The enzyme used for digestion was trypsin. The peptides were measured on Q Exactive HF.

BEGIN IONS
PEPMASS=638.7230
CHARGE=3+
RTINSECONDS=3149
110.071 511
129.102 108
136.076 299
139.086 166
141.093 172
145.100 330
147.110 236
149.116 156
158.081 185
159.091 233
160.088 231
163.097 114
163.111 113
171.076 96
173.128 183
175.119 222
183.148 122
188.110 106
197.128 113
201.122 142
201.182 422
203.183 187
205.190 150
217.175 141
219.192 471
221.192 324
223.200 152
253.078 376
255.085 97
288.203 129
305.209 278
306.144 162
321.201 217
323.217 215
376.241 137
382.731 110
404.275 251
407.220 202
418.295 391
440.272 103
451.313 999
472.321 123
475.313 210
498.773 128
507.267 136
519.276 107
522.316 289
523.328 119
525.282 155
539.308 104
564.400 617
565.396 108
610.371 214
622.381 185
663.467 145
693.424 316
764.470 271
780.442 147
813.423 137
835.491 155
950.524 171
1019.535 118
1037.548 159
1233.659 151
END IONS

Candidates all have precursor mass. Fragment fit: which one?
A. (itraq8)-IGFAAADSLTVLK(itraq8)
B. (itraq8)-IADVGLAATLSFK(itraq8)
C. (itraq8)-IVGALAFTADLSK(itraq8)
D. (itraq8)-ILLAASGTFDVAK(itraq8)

A, sequence (itraq8)-IGFAAADSLTVLK(itraq8).

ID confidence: 0.99
Labelled peaks:
m/z 451.313: y1
m/z 564.400: y2
m/z 663.467: y3
m/z 418.295: b1
m/z 475.313: b2
m/z 622.381: b3
m/z 693.424: b4
m/z 764.470: b5
m/z 835.491: b6
m/z 950.524: b7
m/z 1037.548: b8
m/z 1019.535: b8-H2O
m/z 1233.659: b10-H2O
m/z 305.209: intact tag